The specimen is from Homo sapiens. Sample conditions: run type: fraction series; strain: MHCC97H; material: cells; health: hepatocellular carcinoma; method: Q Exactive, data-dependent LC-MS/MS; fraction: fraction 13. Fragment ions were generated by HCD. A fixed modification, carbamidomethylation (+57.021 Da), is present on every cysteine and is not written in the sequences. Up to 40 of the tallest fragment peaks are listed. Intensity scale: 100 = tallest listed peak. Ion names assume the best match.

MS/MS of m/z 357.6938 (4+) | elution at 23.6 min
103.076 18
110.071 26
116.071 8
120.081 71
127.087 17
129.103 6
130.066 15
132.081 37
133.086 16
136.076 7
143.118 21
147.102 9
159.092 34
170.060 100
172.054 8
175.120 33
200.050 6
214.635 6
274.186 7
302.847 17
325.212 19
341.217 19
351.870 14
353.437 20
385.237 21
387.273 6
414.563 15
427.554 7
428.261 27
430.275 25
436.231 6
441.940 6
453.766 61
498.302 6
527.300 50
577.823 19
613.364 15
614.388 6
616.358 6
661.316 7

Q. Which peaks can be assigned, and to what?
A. 175.12 = y1 +R, 274.19 = y2 +V, 387.27 = y3 +L, 613.36 = y5 +PE, 385.24 = y6++ +R, 453.77 = y7++ +H, 302.85 = y7+++, 527.30 = y8++ +F, 351.87 = y8+++, 577.82 = y9++ +T, 414.56 = y10+++ +S, 498.30 = y4-H2O, 353.44 = precursor-NH3++++, 110.07 = immonium H, 120.08 = immonium F, 159.09 = immonium W

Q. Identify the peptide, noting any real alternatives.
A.
1. WSTFHRPELVR | near certain, 99%

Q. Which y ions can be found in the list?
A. y1, y2, y3, y5, y6, y7, y8, y9 and y10.

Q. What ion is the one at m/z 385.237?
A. The signal at m/z 385.237 is annotated y6++: the last 6 residues (RPELVR), charge 2+.

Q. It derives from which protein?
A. Aldo-keto reductase family 1 member C3 (AKR1C3, P42330), residues 86 to 96.